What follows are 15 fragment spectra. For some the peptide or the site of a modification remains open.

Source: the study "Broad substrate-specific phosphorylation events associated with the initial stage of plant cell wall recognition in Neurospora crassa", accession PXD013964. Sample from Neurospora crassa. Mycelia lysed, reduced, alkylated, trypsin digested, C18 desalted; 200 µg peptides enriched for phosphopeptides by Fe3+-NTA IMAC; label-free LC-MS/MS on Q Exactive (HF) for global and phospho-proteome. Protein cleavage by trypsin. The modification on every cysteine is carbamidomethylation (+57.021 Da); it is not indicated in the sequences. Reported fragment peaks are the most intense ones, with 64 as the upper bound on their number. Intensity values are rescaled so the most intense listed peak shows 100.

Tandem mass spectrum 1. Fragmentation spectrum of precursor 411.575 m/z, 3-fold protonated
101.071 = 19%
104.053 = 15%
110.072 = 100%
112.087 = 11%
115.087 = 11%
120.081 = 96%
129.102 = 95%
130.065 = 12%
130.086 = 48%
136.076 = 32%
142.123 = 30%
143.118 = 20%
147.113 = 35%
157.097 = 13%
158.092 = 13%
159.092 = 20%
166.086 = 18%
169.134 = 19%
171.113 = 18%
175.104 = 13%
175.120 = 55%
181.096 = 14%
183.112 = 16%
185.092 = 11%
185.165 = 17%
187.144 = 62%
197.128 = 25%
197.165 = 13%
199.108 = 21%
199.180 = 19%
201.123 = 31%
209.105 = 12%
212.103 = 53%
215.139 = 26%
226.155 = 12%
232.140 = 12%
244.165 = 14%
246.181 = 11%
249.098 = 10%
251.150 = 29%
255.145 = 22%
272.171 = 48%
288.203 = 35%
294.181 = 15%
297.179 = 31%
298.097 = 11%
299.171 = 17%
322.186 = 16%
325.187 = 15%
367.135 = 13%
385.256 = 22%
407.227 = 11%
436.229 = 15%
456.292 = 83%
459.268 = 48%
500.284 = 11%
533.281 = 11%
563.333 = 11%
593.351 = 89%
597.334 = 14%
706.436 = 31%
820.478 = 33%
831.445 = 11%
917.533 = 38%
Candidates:
1) ITTPNLHAIPR, probability 99%
Fragment assignments: 110.07 (imm H), 593.35 (y5), 456.29 (y4), 187.14 (a2), 175.12 (y1), 212.10 (int(PN)), 459.27 (y8++), 272.17 (y2), 917.53 (y8), 820.48 (y7), 706.44 (y6), 297.18 (y5++), 251.15 (int(LH)), 215.14 (b2), 197.13 (b2-H2O), 255.15 (y2-NH3), 385.26 (y3), 199.11 (int(TP)), 171.11 (int(TP-CO)), 322.19 (int(LHA)), 436.23 (int(NLHA)), 325.19 (int(PNL)), 181.10 (int(TP-H2O)), 158.09 (y1-NH3), 209.11 (int(HA)), 533.28 (int(PNLHA)), 112.09 (imm R-NH3)

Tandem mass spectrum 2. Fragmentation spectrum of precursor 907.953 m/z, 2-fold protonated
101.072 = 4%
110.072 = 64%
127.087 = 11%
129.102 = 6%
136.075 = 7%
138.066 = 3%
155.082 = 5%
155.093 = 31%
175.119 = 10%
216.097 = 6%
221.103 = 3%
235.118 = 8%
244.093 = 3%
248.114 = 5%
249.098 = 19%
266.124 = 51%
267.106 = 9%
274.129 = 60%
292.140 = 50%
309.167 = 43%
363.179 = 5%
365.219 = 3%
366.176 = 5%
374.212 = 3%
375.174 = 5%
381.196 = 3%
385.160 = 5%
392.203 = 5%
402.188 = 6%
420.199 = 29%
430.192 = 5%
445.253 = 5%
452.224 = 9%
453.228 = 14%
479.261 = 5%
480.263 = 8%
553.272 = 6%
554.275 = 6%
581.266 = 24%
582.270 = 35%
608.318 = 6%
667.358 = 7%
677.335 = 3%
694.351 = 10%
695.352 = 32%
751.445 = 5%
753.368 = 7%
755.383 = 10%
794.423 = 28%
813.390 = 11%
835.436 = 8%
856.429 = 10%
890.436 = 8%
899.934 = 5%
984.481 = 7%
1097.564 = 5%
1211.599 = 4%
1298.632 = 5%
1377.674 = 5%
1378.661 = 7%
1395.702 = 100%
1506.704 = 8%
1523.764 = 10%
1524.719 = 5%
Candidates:
1) GPHQPSNLQTFYAAQR, probability 99%
Fragment assignments: 1395.70 (y12), 110.07 (imm H), 274.13 (b3-H2O), 266.12 (int(HQ)), 292.14 (b3), 420.20 (b4), 813.39 (b8-H2O), 127.09 (a2), 856.43 (y7), 755.38 (y6), 175.12 (y1), 1523.76 (y13), 1506.70 (y13-NH3), 235.12 (int(PH)), 984.48 (y8), 753.37 (y13-H2O++), 136.08 (imm Y), 1378.66 (y12-NH3), 608.32 (y5), 402.19 (b4-H2O), 155.08 (b2), 363.18 (int(PHQ)), 1298.63 (y11), 1377.67 (y12-H2O), 392.20 (a4), 445.25 (y4), 1097.56 (y9), 101.07 (imm Q), 1211.60 (y10), 374.21 (y3)

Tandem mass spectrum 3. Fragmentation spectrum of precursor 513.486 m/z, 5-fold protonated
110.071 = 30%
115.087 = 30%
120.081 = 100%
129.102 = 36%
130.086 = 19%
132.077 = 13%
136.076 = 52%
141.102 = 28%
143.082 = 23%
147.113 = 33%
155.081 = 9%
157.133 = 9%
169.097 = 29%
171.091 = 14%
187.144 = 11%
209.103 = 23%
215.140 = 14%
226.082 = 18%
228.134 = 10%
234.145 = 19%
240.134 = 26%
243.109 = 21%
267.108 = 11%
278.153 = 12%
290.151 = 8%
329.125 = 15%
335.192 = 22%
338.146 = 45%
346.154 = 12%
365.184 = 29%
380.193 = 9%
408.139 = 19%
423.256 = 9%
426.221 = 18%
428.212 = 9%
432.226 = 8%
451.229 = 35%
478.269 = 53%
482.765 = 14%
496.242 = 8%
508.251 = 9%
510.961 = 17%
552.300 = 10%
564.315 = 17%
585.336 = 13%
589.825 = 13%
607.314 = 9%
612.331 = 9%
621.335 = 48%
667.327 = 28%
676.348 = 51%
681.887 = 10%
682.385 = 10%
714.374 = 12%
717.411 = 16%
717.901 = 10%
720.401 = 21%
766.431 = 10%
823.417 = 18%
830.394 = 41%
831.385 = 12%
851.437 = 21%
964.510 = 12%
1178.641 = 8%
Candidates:
1) AHELIGVNQAPAALTLLHEHITSK, probability 99%
Fragment assignments: 621.34 (b6), 338.15 (b3), 129.10 (y1-H2O), 451.23 (b4), 147.11 (y1), 110.07 (imm H), 240.13 (int(APA)), 209.10 (b2), 335.19 (y3), 851.44 (y7), 720.40 (b7), 130.09 (y1-NH3), 234.15 (y2), 426.22 (y7++), 510.96 (y14+++), 564.32 (b5), 717.41 (y13++), 482.77 (y8++), 589.83 (y10++), 585.34 (y5), 964.51 (y8), 714.37 (y6), 682.39 (y12++ isotope), 681.89 (y12++), 380.19 (int(HEL)), 1178.64 (y10)

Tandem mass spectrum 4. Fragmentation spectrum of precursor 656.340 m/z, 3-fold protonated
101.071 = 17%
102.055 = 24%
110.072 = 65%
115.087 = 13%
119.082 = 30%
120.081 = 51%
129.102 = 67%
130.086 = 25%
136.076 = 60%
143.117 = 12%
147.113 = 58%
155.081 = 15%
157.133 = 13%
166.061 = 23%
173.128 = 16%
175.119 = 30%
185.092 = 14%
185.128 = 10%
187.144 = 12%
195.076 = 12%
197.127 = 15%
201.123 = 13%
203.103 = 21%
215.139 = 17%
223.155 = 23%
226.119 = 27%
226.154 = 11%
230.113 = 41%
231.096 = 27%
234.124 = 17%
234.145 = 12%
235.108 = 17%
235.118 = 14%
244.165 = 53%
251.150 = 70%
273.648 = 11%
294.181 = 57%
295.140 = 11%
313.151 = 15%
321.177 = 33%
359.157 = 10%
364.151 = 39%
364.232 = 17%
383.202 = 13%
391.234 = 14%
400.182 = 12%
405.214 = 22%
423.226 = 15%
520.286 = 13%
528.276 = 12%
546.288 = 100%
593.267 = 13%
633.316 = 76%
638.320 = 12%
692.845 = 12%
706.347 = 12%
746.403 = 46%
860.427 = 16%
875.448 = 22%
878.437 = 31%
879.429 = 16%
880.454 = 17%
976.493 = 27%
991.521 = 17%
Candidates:
1) TQEPHITAITELSPQSSK, probability 99%
Fragment assignments: 546.29 (y5), 633.32 (y6), 129.10 (y1-H2O), 110.07 (imm H), 147.11 (y1), 746.40 (y7), 230.11 (b2), 321.18 (y3), 878.44 (b8), 976.49 (y9), 130.09 (y1-NH3), 102.06 (imm E), 875.45 (y8), 991.52 (b9), 101.07 (imm Q), 860.43 (b8-H2O), 313.15 (int(SPQ)), 593.27 (b5), 520.29 (int(PHITA)), 400.18 (int(SPQS)), 528.28 (y5-H2O), 706.35 (b6), 234.15 (y2), 273.65 (y5++), 295.14 (int(SPQ-H2O)), 359.16 (b3)

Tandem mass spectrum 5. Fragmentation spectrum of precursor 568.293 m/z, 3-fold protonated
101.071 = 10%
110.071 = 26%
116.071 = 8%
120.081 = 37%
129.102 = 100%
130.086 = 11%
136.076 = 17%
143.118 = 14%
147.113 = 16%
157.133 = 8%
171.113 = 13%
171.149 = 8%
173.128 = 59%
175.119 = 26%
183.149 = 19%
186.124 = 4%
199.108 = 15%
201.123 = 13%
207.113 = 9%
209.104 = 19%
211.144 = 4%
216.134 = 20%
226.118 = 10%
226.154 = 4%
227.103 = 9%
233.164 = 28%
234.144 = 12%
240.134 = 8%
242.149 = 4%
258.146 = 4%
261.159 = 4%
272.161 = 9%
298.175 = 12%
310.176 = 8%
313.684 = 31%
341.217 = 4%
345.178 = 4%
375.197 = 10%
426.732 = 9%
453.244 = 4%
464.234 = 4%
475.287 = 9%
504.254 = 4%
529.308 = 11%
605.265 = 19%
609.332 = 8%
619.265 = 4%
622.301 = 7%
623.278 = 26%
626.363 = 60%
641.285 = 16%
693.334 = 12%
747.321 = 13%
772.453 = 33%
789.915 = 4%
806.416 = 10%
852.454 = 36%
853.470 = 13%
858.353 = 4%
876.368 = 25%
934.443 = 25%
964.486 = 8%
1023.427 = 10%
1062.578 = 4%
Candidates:
1) AHTETTPLPEPPKER, probability 90%
Fragment assignments: 626.36 (y5), 852.45 (y7), 313.68 (y5++), 623.28 (b6-H2O), 175.12 (y1), 110.07 (imm H), 209.10 (b2), 641.29 (b6), 529.31 (y4), 426.73 (y7++), 609.33 (y5-NH3), 1062.58 (y9)

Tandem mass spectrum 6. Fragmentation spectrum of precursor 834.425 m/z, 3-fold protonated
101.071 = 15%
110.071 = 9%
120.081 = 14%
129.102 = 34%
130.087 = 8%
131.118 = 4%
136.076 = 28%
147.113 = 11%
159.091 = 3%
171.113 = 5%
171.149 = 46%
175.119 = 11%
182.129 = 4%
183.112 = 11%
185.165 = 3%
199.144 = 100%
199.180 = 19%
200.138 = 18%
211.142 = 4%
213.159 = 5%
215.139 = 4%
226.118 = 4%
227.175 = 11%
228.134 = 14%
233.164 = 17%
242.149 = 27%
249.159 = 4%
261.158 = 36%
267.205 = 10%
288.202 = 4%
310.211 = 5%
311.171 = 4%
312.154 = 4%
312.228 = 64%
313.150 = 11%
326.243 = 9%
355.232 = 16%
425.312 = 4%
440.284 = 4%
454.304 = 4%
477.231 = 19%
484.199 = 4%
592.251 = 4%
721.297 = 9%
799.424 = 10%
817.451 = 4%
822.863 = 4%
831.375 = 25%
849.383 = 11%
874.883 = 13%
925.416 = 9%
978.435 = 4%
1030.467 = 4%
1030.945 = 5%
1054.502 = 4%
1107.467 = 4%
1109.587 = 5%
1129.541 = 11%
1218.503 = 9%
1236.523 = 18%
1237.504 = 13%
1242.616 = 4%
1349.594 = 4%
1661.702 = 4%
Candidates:
1) VVLIQVTSPTNIEEEKEDSENK, probability 99%
Fragment assignments: 199.14 (b2), 312.23 (b3), 171.15 (a2), 261.16 (y2), 129.10 (y1-H2O), 242.15 (int(IQ)), 831.38 (y14++), 477.23 (y4), 199.18 (int(LI-CO)), 200.14 (int(QV-CO)), 1236.52 (y10), 355.23 (int(LIQ)), 101.07 (imm Q), 228.13 (int(QV)), 874.88 (y15++), 227.18 (int(LI)), 313.15 (int(PTN)), 147.11 (y1), 849.38 (y7), 925.42 (y16++), 1218.50 (y10-H2O), 326.24 (int(VLI)), 721.30 (y6), 130.09 (y1-NH3), 213.16 (int(VL)), 822.86 (y14-NH3++), 454.30 (int(VLIQ)), 1349.59 (y11), 1107.47 (y9), 425.31 (b4), 978.44 (y8), 1030.47 (y18-NH3++), 592.25 (y5), 185.17 (int(VL-CO))

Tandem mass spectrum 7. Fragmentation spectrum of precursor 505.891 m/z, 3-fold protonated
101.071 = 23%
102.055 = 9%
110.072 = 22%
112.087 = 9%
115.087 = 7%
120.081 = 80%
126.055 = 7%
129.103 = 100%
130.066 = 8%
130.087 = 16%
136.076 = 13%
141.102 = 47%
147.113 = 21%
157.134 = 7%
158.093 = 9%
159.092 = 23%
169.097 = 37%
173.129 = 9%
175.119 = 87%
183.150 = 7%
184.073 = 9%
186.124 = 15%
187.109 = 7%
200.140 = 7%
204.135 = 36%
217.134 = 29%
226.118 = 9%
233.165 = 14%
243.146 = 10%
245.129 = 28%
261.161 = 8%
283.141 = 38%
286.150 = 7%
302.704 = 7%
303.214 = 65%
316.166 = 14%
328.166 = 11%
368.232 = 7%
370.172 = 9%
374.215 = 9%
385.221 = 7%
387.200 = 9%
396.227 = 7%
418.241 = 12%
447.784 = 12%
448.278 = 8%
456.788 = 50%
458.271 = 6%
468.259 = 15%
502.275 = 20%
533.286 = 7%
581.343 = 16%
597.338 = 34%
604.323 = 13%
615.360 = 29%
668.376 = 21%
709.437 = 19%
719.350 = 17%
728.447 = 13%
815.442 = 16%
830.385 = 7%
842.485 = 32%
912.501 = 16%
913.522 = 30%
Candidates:
1) KNS[Phospho]SATQDWDKR, probability 40%
2) KNSS[Phospho]ATQDWDKR, probability 30%
3) KNSSAT[Phospho]QDWDKR, probability 25%
The peaks do not settle the modification site.
Fragment assignments (first sequence): 175.12 (y1), 303.21 (y2), 159.09 (imm W), 101.07 (imm Q), 719.35 (y5), 604.32 (y4), 418.24 (y3), 243.15 (b2), 112.09 (imm R-NH3), 158.09 (y1-NH3), 226.12 (b2-NH3), 830.39 (y6-NH3), 286.15 (b6-H3PO4++)

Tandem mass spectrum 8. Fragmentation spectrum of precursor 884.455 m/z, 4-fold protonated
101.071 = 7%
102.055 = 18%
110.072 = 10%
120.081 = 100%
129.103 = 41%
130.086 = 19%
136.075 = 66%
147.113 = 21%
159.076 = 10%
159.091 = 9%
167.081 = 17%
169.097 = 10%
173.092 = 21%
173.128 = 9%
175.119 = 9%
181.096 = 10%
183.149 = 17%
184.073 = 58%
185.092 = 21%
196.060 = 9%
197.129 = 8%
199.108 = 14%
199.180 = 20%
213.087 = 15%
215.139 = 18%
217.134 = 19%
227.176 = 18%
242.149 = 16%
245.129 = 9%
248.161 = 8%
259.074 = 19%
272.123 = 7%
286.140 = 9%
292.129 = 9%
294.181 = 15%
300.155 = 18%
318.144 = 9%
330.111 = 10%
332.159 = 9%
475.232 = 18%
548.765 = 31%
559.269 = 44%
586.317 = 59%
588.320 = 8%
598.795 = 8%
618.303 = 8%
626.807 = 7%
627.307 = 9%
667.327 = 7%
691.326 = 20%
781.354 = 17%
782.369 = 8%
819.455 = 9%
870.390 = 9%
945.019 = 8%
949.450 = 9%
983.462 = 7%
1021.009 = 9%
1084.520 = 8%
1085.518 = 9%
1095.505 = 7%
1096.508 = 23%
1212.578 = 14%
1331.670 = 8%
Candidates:
1) ELHHTYPAFVGELITTSAELLQTLSSHPDAEK, probability 90%
Fragment assignments: 120.08 (imm F), 136.08 (imm Y), 559.27 (y5), 129.10 (y1-H2O), 548.77 (b9++), 1096.51 (b9), 185.09 (int(PD-CO)), 173.09 (b4+++), 147.11 (y1), 199.18 (int(LI-CO)), 691.33 (b12++), 130.09 (y1-NH3), 102.06 (a1), 300.16 (int(GEL)), 475.23 (b8++), 227.18 (int(LI)), 215.14 (a2), 781.35 (b6), 242.15 (int(LQ)), 213.09 (int(PD)), 1212.58 (y11), 169.10 (int(PA)), 110.07 (imm H), 159.08 (int(SA)), 949.45 (b8), 332.16 (int(YPA)), 1021.01 (y19++), 1085.52 (y10 isotope), 627.31 (b11++ isotope), 286.14 (int(VGE)), 870.39 (y8), 1084.52 (y10), 618.30 (b5), 101.07 (imm Q), 983.46 (y9), 626.81 (b11++)

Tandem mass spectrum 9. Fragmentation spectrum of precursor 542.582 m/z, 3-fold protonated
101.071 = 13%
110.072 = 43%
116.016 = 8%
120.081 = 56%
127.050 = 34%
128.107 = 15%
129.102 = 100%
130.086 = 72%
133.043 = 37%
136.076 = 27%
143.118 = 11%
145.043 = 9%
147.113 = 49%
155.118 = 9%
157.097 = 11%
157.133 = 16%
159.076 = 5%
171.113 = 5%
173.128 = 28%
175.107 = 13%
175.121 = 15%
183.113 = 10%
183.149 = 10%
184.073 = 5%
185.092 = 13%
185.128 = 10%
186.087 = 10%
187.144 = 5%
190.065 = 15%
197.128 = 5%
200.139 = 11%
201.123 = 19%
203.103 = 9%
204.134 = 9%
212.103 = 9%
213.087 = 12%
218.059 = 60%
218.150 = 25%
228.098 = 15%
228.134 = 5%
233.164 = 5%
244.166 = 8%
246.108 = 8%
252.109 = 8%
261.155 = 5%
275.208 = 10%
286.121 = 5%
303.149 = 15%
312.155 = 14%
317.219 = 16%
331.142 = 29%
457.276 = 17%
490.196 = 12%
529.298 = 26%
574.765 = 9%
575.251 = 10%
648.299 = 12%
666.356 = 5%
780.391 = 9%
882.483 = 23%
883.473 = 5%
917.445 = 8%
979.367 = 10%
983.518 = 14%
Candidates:
1) CGIFACHNHPDVAK, probability 99%
Fragment assignments: 129.10 (y1-H2O), 130.09 (y1-NH3), 218.06 (b2), 120.08 (imm F), 147.11 (y1), 110.07 (imm H), 133.04 (a1), 331.14 (b3), 529.30 (y5), 218.15 (y2), 201.12 (y2-NH3), 317.22 (y3), 190.07 (a2), 303.15 (a3), 312.16 (int(PDV)), 185.09 (int(PD-CO)), 213.09 (int(PD)), 648.30 (y11++), 200.14 (y2-H2O), 143.12 (int(GI-CO)), 574.77 (y10++), 780.39 (y7), 252.11 (int(HN)), 917.45 (y8), 171.11 (int(GI)), 666.36 (y6)

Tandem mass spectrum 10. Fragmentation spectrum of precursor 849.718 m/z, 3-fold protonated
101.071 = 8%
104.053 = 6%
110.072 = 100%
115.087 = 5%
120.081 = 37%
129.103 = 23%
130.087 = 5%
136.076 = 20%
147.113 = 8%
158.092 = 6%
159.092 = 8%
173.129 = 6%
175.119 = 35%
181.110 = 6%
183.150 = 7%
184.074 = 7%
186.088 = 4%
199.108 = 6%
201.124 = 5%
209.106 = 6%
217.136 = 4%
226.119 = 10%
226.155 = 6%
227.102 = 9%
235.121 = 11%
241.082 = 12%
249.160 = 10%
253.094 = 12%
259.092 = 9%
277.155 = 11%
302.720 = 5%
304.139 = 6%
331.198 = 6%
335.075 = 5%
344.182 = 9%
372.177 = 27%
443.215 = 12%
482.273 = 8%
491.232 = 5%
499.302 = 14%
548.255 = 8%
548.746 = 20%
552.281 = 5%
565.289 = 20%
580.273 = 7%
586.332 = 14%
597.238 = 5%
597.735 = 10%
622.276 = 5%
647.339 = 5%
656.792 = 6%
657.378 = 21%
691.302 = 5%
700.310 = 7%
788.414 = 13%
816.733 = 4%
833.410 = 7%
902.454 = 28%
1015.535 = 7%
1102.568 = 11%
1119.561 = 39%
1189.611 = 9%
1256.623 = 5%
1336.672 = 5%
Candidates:
1) QGS[Phospho]PHSATLHDFSSLNMASPQVR, probability 70%
2) QGSPHS[Phospho]ATLHDFSSLNMASPQVR, probability 20%
3) QGSPHSAT[Phospho]LHDFSSLNMASPQVR, probability 10%
The peaks do not settle the modification site.
Fragment assignments (first sequence): 110.07 (imm H), 120.08 (imm F), 175.12 (y1), 902.45 (y8), 657.38 (y6), 499.30 (y4), 586.33 (y5), 788.41 (y7), 253.09 (int(HD)), 443.22 (y8-NH3++), 235.12 (int(PH)), 1102.57 (y10), 597.74 (b11-NH3++), 226.12 (int(PQ)), 1189.61 (y11), 482.27 (y4-NH3), 101.07 (a1), 1015.54 (y9), 158.09 (a2), 173.13 (int(SL-CO)), 104.05 (imm M), 201.12 (int(SL)), 597.24 (b11-H2O++), 335.08 (b3-H2O), 1336.67 (y12), 186.09 (b2)

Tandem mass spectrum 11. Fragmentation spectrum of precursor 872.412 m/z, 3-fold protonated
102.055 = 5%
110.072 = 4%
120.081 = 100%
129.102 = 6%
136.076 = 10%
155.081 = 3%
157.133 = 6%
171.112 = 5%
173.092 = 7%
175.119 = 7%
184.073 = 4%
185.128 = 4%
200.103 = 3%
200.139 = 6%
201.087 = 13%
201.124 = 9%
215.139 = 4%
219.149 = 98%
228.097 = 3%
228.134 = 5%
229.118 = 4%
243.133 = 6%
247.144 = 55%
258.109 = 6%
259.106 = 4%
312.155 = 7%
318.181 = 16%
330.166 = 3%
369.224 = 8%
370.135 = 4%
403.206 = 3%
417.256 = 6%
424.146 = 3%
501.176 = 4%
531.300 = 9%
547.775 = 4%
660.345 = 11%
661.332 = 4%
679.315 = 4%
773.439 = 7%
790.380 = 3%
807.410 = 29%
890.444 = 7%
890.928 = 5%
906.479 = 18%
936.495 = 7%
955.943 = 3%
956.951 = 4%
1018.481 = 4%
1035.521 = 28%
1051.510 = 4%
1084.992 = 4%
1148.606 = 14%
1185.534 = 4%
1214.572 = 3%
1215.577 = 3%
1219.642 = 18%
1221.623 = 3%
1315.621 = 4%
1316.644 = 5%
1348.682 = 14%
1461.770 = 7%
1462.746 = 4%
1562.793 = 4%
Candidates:
1) FVAEGSNMGCTLEAIEVFENNRK, probability 99%
Fragment assignments: 120.08 (imm F), 219.15 (a2), 247.14 (b2), 807.41 (y6), 1035.52 (y8), 906.48 (y7), 1219.64 (y10), 318.18 (b3), 1348.68 (y11), 1148.61 (y9), 201.09 (int(AE)), 660.35 (y5), 531.30 (y4), 201.12 (int(EV-CO)), 890.44 (y15++), 1461.77 (y12), 173.09 (int(AE-CO)), 157.13 (int(AI-CO)), 129.10 (y1-H2O), 258.11 (int(AEG)), 243.13 (int(LE)), 417.26 (y3), 102.06 (imm E), 171.11 (int(VA)), 229.12 (int(EV)), 215.14 (int(TL)), 259.11 (int(GSN)), 185.13 (int(AI)), 790.38 (y6-NH3)

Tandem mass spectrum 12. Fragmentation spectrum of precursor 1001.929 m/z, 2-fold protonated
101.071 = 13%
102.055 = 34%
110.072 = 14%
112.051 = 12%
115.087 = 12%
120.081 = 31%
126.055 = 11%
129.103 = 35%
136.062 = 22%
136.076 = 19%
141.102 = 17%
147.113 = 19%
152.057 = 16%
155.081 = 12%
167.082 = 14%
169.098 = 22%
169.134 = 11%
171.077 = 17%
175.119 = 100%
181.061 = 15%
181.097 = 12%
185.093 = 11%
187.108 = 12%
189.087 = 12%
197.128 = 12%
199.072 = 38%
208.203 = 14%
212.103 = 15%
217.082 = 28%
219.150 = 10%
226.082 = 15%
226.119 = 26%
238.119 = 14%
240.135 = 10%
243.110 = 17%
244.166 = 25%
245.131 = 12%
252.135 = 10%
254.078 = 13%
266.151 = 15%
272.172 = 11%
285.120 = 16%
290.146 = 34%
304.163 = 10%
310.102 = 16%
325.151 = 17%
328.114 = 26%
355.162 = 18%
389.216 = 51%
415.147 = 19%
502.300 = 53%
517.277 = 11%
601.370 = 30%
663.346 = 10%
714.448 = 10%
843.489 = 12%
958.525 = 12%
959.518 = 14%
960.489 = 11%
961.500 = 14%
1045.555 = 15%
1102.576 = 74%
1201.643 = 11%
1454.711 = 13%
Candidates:
1) ESESSS[Phospho]DVGSDEIVIVDR, probability 45%
2) ESESS[Phospho]SDVGSDEIVIVDR, probability 30%
3) ESES[Phospho]SSDVGSDEIVIVDR, probability 20%
The peaks do not settle the modification site.
Fragment assignments (first sequence): 175.12 (y1), 1102.58 (y10), 502.30 (y4), 389.22 (y3), 199.07 (b2-H2O), 290.15 (y2), 102.06 (a1), 601.37 (y5), 217.08 (b2), 328.11 (b3-H2O), 415.15 (b4-H2O), 1045.56 (y9), 958.53 (y8), 189.09 (a2), 843.49 (y7), 1201.64 (y11), 714.45 (y6)

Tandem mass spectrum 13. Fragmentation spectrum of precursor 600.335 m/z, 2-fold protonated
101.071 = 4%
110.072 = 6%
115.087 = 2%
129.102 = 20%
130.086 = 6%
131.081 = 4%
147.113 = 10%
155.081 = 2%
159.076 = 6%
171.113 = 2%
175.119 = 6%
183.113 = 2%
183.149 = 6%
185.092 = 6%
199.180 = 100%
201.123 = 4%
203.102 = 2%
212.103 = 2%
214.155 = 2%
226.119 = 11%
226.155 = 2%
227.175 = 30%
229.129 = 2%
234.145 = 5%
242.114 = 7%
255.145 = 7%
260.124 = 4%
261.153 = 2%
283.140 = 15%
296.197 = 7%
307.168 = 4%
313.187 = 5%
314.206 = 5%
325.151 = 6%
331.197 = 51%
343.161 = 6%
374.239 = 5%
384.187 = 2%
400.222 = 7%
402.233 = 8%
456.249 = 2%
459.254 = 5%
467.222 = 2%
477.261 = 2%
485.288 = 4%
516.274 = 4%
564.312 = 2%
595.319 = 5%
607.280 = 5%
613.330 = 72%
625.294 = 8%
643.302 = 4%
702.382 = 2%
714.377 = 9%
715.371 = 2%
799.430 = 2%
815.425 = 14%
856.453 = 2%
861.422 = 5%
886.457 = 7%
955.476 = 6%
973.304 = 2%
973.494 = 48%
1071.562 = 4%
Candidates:
1) IISATTPGGAPSK, probability 99%
Fragment assignments: 199.18 (a2), 613.33 (y7), 331.20 (y3), 973.49 (y11), 227.18 (b2), 129.10 (y1-H2O), 283.14 (int(PGGA)), 815.43 (y9), 226.12 (int(GAP)), 147.11 (y1), 714.38 (y8), 402.23 (y4), 242.11 (int(SAT-H2O)), 296.20 (b3-H2O), 886.46 (y10), 130.09 (y1-NH3), 185.09 (int(PS)), 955.48 (y11-H2O), 159.08 (int(SA)), 314.21 (b3), 313.19 (y3-H2O), 234.15 (y2), 459.25 (y5), 595.32 (y7-H2O), 516.27 (y6), 307.17 (y7++), 131.08 (int(SA-CO)), 260.12 (int(SAT)), 201.12 (int(IS)), 212.10 (int(PGG)), 203.10 (int(TT)), 183.11 (int(IS-H2O)), 155.08 (int(PG)), 467.22 (int(PGGAPS))

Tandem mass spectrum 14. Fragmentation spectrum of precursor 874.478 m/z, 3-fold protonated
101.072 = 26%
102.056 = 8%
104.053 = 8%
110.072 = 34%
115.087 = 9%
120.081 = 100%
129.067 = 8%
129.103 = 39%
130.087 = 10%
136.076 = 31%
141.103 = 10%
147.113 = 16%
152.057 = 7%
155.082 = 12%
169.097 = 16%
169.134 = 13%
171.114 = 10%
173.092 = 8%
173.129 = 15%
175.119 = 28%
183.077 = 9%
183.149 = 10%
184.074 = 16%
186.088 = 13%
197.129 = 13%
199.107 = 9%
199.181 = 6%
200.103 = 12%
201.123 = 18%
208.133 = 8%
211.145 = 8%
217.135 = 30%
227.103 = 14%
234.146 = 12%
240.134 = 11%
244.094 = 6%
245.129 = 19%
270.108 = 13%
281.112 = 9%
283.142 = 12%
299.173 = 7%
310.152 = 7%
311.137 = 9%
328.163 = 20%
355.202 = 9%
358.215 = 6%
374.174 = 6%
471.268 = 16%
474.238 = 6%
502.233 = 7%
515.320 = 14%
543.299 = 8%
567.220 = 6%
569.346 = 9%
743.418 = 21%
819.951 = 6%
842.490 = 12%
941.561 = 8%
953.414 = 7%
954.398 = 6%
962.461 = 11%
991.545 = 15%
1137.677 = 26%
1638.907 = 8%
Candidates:
1) QAQPFLGQLPEFGAPVVVGSKPAQR, probability 90%
Fragment assignments: 120.08 (imm F), 175.12 (y1), 101.07 (a1), 1137.68 (y11), 743.42 (y7), 328.16 (b3), 471.27 (y4), 842.49 (y8), 200.10 (b2), 311.14 (b3-NH3), 183.08 (b2-NH3), 569.35 (y11++), 941.56 (y9), 1638.91 (y16), 102.06 (imm E), 299.17 (int(LGQ)), 502.23 (int(PEFGA)), 310.15 (b3-H2O), 819.95 (y16++), 358.22 (int(PFL)), 374.17 (int(PEF))

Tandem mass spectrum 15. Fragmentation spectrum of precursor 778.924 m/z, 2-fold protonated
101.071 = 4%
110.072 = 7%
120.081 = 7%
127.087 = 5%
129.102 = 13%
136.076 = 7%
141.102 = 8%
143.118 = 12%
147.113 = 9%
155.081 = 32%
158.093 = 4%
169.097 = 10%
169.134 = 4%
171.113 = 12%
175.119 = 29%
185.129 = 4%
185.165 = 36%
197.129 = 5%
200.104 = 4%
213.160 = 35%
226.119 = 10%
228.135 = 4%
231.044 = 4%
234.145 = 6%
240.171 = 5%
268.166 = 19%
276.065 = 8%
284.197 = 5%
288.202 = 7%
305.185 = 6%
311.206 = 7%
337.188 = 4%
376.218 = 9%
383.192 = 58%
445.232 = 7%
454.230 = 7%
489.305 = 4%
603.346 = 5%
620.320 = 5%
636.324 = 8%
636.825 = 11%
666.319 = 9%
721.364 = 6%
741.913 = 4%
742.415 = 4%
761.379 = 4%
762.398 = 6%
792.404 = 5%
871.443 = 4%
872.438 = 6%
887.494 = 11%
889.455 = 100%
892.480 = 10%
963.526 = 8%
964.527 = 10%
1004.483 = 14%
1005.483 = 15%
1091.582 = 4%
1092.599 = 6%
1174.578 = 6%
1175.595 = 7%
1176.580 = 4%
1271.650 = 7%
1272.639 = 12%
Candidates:
1) GLAGGGSGIGNINLAASK, probability 90%
Fragment assignments: 129.10 (y1-H2O), 143.12 (a2), 171.11 (b2), 887.49 (y9), 147.11 (y1), 376.22 (y4), 305.19 (y3), 234.15 (y2), 603.35 (y6), 489.31 (y5)